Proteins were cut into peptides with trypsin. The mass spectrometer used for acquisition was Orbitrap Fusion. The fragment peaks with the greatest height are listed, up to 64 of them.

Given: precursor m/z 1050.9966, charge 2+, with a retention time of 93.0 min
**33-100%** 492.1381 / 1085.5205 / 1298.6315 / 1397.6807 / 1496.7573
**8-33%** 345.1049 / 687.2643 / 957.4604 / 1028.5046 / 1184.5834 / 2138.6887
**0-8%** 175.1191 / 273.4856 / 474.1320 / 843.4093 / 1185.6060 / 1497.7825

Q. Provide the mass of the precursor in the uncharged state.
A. (m/z − 1.00728) × 2 = 2099.979 Da.

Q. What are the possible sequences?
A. DDNM(ox)IVVNVGAGGPELEAER
Conf.: 0.99
Alternatives: none close

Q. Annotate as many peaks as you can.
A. y11 at 1085.5205, y13 at 1298.6315, y14 at 1397.6807, b4 at 492.1381, y15 at 1496.7573, y9 at 957.4604, y12 at 1184.5834, y10 at 1028.5046, b6-17 at 687.2643, b3 at 345.1049, y1 at 175.1191, y7 at 843.4093, b4-18 at 474.1320